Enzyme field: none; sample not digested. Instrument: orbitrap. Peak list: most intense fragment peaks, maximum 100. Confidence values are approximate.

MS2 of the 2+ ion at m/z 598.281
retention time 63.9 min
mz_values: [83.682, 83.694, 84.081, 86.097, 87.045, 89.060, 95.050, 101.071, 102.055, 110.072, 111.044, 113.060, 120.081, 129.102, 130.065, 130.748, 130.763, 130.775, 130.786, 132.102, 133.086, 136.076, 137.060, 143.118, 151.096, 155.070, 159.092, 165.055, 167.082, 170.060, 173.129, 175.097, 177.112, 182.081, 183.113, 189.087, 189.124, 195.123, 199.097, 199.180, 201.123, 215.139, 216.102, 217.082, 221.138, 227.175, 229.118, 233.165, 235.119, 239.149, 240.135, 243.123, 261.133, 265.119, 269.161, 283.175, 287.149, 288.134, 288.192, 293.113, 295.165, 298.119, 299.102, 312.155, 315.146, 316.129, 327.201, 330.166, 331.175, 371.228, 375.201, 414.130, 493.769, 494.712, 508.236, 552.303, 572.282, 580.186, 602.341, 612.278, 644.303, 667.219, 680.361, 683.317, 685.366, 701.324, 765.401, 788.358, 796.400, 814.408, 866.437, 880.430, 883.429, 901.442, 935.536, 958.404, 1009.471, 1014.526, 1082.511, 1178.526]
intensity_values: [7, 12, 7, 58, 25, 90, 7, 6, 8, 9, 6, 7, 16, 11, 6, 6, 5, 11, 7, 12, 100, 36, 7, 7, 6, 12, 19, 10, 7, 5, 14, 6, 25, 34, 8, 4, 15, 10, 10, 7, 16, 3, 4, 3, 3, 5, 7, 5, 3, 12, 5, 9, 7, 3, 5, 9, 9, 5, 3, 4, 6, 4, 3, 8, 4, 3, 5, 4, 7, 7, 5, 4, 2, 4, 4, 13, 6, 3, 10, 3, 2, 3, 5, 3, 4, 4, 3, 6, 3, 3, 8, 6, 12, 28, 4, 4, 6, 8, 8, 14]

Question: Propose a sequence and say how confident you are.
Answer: WEDYPHVHL
Chance of being right: 0.99

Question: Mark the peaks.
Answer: {"y1": 132.102, "y2": 269.161, "y5": 602.341, "y6": 765.401, "y7": 880.430, "y8": 1009.471, "b2": 316.129, "b2-H2O": 298.119, "a2": 288.134, "imm. L/I": 86.097, "imm. E": 102.055, "imm. H": 110.072, "imm. Y": 136.076, "imm. W": 159.092}
Another precursor seems to contribute: LSEWQKELY (2+), giving y1 182.081, b2 201.123, y2 295.165, b3 330.166, y4 552.303, b5 644.303, y5 680.361, y6 866.437, b7 901.442, b8 1014.526, y8 1082.511